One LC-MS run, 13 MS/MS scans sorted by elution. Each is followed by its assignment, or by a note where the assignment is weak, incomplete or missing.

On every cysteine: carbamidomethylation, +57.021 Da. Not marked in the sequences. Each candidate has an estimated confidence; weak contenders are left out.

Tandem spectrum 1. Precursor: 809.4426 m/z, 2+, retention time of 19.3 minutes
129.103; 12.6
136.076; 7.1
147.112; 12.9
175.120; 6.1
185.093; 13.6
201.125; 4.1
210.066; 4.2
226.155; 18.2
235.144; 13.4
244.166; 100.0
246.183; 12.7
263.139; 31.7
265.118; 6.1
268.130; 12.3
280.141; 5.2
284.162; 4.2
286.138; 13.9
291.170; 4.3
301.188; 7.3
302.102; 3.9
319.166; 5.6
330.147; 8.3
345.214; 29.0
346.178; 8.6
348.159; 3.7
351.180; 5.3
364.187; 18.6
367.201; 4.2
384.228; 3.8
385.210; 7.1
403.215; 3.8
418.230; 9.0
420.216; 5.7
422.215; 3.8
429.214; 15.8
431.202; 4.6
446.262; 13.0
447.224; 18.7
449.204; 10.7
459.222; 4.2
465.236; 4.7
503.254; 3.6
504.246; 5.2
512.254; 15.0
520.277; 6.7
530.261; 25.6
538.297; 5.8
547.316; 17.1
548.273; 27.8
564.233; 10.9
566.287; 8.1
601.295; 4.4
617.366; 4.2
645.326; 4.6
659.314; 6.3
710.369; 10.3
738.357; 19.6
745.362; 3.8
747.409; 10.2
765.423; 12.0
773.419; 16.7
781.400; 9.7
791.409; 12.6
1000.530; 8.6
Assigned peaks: none
First choice: no peptide assigned

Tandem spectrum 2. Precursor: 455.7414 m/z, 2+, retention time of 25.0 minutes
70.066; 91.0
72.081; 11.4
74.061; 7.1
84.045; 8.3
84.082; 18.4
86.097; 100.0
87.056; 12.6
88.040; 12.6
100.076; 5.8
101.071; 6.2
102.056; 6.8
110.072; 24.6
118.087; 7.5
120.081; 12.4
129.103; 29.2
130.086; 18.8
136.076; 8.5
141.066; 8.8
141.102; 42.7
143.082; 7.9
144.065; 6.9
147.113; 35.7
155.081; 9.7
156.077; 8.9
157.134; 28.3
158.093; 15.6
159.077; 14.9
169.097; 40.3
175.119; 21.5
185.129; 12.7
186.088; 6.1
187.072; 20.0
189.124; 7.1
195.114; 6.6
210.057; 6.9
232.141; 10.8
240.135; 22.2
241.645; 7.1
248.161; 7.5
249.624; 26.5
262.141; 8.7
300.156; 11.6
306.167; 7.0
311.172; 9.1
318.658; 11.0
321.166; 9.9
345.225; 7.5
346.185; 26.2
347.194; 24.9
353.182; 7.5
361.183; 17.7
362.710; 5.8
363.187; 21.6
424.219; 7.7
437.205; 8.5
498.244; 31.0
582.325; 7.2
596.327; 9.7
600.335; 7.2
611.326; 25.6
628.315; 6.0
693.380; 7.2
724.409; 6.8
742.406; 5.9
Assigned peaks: y1 +R = 175.119, y3 +GE = 361.183, y4 +H = 498.244, y4(2+) = 249.624, y5 +L = 611.326, y5(2+) = 306.167, y6 +I = 724.409, y6(2+) = 362.710, b2 +DA = 187.072, b3 +I = 300.156, y1-17 = 158.093, a1 = 88.040, a2 = 159.077, imm E-18 = 84.045, imm L/I = 86.097, imm E = 102.056, imm H = 110.072
First choice: DAILHGER (fair)

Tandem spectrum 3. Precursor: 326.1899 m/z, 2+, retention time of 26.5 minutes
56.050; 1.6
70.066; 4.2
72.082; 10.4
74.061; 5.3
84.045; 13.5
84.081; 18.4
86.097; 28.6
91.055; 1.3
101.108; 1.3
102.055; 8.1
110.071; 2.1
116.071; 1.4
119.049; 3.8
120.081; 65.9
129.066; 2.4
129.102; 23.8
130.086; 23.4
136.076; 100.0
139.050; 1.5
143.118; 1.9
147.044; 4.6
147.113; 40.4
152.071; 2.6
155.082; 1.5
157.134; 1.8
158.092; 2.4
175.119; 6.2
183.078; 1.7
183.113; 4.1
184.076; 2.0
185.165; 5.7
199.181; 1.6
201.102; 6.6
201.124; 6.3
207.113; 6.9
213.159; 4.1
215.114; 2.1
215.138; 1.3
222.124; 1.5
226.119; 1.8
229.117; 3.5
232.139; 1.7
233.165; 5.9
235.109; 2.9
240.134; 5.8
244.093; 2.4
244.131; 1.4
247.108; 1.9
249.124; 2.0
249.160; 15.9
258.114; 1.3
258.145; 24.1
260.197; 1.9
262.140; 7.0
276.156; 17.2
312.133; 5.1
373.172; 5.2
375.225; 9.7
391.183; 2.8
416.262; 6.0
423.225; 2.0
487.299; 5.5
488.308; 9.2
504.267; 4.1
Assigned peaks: none
First choice: unknown

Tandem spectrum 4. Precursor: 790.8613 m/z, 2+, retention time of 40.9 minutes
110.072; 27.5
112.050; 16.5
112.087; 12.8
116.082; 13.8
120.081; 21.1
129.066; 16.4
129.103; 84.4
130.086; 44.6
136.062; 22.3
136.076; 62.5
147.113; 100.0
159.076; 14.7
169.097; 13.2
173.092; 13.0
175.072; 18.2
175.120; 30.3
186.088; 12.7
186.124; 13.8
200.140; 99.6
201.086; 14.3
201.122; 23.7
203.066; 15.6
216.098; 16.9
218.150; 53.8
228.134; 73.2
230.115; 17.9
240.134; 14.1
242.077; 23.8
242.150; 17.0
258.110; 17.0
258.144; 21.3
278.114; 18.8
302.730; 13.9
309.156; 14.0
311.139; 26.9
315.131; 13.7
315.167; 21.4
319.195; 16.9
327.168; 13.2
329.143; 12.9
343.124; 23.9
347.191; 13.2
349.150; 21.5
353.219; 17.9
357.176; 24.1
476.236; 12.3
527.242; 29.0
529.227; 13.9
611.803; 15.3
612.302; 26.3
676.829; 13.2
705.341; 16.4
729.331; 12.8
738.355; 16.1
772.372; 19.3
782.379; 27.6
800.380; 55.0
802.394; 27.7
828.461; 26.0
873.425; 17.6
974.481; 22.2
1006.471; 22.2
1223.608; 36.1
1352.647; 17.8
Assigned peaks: none
First choice: not identified

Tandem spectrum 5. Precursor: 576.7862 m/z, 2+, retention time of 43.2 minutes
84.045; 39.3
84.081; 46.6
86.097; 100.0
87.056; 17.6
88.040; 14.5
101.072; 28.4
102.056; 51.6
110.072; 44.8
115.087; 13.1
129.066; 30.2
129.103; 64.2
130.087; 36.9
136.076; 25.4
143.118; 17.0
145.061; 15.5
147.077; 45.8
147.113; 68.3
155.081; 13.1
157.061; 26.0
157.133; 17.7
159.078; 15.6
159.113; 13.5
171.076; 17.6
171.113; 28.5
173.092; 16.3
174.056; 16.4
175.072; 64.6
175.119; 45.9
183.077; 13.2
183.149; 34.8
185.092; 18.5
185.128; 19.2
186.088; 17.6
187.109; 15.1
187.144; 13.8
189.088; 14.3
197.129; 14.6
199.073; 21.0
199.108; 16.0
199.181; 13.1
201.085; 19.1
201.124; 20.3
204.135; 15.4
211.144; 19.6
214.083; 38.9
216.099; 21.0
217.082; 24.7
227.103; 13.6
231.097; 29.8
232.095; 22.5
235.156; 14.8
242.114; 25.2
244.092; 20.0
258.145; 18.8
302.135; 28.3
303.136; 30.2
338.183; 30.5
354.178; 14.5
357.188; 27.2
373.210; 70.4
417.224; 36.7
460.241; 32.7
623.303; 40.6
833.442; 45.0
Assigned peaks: none
First choice: unassigned

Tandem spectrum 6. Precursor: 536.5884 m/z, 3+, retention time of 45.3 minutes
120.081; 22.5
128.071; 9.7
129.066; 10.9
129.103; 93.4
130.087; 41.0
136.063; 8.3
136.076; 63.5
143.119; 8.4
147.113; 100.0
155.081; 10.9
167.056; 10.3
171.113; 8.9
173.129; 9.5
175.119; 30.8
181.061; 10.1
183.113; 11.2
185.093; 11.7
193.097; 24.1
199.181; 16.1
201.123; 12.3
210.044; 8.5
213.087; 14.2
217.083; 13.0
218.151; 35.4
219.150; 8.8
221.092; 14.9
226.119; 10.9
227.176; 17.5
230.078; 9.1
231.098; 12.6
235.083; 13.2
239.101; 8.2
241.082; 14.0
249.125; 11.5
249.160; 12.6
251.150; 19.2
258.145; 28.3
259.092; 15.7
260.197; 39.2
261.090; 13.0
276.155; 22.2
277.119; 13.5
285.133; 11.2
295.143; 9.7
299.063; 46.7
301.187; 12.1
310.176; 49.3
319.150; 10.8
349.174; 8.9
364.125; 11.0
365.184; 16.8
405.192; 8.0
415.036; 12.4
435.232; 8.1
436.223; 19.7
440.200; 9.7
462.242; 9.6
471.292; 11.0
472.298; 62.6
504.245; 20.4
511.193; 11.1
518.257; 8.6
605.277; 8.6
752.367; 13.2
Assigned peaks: none
First choice: no peptide assigned

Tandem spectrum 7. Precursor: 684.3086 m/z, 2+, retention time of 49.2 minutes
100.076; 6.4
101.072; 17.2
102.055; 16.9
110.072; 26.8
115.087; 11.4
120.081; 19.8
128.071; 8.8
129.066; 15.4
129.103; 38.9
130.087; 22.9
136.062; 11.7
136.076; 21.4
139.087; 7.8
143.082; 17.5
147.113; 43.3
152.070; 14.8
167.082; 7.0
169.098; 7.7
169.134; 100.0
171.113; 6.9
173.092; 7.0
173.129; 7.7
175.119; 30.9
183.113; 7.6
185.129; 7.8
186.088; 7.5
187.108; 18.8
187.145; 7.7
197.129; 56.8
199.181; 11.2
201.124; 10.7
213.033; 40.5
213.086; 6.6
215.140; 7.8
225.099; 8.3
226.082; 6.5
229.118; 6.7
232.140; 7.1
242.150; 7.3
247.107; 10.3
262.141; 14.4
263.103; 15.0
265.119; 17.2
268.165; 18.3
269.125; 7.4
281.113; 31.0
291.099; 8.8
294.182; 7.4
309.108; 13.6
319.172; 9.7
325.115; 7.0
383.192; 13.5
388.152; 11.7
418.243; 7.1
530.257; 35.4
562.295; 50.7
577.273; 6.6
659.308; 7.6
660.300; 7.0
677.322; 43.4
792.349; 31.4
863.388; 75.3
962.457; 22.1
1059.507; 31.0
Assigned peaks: none
First choice: none found

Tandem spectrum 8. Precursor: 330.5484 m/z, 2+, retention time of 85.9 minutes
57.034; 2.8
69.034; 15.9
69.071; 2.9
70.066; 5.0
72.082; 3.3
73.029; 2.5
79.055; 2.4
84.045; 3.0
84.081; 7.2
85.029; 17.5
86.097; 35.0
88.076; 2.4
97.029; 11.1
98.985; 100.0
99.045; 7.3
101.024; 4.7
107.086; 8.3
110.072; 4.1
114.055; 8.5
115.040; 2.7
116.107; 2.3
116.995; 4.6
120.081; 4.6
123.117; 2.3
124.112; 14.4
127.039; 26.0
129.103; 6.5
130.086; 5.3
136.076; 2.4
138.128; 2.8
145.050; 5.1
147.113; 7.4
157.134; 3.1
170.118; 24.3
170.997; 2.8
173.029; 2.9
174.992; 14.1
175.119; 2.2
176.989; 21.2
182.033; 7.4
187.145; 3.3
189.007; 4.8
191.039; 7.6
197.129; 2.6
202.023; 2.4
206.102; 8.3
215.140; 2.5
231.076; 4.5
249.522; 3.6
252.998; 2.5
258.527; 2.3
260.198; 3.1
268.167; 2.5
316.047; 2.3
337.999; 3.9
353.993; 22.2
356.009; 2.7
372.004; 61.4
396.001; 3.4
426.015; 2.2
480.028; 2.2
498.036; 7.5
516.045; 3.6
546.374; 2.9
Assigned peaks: none
First choice: no confident match

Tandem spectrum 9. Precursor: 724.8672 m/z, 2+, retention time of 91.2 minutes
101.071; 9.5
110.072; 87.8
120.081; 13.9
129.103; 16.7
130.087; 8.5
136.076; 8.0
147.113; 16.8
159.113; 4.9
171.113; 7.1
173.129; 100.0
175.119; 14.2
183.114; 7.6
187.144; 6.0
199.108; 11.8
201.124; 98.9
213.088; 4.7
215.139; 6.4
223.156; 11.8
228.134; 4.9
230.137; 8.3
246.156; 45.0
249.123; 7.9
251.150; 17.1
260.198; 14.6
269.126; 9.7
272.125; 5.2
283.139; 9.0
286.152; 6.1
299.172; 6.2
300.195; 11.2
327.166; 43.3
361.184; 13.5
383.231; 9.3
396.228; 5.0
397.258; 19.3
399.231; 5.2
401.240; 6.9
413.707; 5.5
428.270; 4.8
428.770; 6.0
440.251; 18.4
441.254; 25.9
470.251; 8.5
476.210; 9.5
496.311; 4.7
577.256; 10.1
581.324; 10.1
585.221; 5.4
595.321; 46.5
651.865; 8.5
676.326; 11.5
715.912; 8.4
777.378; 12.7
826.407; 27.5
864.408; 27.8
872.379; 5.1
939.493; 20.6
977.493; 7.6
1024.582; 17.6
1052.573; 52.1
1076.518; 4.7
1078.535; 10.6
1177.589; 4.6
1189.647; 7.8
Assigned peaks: none
First choice: none found

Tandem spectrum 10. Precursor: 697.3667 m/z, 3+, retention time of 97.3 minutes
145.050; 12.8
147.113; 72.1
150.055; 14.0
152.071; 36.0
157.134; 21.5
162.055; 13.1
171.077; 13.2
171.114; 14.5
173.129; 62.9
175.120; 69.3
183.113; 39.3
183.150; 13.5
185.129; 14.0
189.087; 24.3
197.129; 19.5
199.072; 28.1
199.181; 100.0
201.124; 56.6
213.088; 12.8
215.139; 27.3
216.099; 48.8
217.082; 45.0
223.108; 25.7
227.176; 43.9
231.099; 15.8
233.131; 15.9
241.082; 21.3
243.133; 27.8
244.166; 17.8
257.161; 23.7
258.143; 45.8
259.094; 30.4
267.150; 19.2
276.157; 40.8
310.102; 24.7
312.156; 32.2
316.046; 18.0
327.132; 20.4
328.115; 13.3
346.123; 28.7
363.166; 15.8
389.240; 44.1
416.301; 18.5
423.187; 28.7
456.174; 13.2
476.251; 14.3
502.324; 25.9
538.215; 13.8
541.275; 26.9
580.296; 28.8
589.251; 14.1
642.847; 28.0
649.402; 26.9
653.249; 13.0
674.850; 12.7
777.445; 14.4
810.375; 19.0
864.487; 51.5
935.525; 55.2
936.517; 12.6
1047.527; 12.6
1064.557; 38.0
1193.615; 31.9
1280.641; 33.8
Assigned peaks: none
First choice: unknown

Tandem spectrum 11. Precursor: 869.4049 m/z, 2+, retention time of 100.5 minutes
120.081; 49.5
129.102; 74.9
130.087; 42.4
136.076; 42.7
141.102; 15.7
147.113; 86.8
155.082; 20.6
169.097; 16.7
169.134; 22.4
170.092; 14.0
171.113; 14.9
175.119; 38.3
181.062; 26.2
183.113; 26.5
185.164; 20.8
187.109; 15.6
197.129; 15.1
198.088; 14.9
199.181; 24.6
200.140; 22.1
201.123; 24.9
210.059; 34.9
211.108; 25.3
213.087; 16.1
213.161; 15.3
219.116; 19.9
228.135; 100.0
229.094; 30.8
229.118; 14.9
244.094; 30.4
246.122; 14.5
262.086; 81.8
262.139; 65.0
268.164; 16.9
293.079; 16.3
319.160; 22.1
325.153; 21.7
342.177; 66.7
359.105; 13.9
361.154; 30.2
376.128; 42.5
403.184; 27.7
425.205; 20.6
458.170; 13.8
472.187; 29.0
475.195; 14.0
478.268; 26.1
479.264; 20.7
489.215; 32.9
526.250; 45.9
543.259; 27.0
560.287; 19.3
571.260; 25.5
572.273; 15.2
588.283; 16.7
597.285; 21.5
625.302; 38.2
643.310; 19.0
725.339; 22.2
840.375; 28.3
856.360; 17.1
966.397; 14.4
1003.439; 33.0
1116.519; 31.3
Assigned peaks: none
First choice: not identified

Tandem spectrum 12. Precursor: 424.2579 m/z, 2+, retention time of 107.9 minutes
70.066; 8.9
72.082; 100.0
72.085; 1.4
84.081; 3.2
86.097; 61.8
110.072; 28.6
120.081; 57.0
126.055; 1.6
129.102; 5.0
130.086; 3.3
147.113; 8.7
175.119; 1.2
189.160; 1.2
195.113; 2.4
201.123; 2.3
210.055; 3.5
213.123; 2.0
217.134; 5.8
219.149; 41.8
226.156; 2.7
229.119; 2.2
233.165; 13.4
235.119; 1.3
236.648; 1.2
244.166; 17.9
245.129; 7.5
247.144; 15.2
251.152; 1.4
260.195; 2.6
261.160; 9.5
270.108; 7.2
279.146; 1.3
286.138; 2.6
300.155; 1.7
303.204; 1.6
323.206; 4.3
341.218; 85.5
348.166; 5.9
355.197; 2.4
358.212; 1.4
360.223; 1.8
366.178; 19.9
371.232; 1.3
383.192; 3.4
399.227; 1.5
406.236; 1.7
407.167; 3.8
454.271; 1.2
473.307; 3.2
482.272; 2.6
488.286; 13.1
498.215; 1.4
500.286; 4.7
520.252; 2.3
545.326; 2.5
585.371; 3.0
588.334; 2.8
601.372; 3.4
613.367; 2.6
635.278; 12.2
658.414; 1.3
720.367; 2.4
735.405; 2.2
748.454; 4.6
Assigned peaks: none
First choice: no reliable match

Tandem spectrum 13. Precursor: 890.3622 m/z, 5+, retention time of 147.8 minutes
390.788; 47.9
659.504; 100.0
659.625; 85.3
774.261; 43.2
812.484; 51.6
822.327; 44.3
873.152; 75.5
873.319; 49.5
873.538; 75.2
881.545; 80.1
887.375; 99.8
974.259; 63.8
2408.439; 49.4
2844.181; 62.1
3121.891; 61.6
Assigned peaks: none
First choice: unknown

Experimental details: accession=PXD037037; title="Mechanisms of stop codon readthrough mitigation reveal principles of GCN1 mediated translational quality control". Species in the dataset: Caenorhabditis elegans and Homo sapiens. The study examines how metazoan cells clear proteins made by stop codon readthrough into the 3′UTR, involving the BAG6 chaperone complex and the ribosome collision sensor GCN1. Proteomics covers affinity pull-downs (GFP-Trap interactome and mRNA pull-down of a YFP reporter) from C. elegans and samples from human HEK293 cells. The sample was digested using trypsin. The spectra come from Q Exactive HF, and fragmentation was by HCD.